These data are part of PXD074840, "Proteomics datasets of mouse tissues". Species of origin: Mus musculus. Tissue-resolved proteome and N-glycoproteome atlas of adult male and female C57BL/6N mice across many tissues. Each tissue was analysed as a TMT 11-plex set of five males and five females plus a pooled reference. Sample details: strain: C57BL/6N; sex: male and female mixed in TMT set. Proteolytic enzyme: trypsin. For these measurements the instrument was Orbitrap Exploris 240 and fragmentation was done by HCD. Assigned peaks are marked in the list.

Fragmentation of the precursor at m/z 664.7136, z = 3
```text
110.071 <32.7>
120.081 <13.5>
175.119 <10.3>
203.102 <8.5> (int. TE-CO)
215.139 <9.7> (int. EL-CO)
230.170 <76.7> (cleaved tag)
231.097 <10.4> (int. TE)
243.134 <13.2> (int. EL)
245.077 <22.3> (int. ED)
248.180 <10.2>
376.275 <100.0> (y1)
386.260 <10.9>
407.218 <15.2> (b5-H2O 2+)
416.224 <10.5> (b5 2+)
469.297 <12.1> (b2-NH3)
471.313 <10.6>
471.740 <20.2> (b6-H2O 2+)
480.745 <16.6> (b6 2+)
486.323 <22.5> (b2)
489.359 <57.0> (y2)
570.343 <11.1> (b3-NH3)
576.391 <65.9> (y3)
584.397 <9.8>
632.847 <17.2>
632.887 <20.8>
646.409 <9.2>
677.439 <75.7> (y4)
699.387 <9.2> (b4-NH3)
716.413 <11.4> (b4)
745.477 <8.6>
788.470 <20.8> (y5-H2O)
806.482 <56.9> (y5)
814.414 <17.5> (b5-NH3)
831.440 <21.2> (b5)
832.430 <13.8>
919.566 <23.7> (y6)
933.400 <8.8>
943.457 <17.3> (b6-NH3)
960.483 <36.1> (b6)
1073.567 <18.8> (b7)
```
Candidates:
1. QK[TMT6plex]TEDELLETSLK[TMT6plex] | 99%
Modified residues: a TMT 6/10/11-plex tag on K2 and a TMT 6/10/11-plex tag on K13; Molecular formula: C81[13C]8H152N18[15N]2O30; Precursor mass error: -0.1 ppm; Matched intensity: 82%; Taxon: Mus musculus; Stretches of unproven order: Q1-K2, T3-E4